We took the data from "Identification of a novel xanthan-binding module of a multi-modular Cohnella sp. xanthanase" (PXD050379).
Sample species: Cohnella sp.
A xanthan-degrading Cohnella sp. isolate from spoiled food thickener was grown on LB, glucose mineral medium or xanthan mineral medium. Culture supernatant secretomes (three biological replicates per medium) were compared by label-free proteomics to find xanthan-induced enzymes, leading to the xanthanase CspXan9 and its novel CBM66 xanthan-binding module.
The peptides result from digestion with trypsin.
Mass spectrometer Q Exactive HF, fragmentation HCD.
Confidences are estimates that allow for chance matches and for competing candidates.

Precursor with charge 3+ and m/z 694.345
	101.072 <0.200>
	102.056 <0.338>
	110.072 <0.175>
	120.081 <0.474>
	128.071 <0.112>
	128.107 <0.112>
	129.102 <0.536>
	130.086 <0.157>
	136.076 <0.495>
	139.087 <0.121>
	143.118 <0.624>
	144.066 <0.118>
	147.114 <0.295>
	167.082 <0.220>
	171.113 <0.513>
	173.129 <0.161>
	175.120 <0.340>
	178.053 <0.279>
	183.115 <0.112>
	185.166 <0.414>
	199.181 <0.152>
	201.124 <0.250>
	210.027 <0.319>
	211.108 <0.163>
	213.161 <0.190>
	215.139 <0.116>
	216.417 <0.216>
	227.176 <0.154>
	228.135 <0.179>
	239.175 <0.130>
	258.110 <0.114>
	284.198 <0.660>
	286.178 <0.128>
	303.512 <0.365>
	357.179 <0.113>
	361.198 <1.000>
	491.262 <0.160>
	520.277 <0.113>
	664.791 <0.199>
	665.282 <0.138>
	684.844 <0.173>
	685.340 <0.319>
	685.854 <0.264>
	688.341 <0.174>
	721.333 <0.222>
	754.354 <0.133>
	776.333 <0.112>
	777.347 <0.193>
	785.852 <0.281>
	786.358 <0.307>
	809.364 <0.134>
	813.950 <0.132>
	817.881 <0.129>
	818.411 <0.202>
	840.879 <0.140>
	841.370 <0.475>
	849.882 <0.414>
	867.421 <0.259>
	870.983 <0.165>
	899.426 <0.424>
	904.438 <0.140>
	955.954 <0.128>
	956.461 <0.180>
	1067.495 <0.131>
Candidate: GIIVQEINM(ox)YKDNADWR
Estimated confidence: 0.99
PTMs: oxidation on M9 | Intensity explained: 59% | Backbone bonds with an ion: 11 of 16 | From protein: Pitrilysin family protein (KB449_14310, A0ABT6TH27) | Observed mass: 2080.013 Da
Fragment ions: Imm-Q = 101.072 | Imm-E = 102.056 | Imm-Y = 136.076 | a2 = 143.118 | b2 = 171.113 | y1 = 175.120 | internal-IV-CO = 185.166 | internal-II-CO = 199.181 | internal-IV = 213.161 | internal-II = 227.176 | internal-VQ = 228.135 | internal-QE = 258.110 | b3 = 284.198 | internal-VQE = 357.179 | y2 = 361.198 | y10^2 = 664.791 | precursor-H2O^3 = 688.341 | y11^2 = 721.333 | y6 = 776.333 | y12-NH3^2 = 777.347 | y12^2 = 785.852 | y12^2 M+1 = 786.358 | y13-CH4SO^2 = 817.881 | y13-H2O^2 = 840.879 | y13-NH3^2 = 841.370 | y13^2 = 849.882 | y14-CH4SO^2 = 867.421 | y14^2 = 899.426 | y7 = 904.438 | y15^2 = 955.954 | y15^2 M+1 = 956.461 | y8 = 1067.495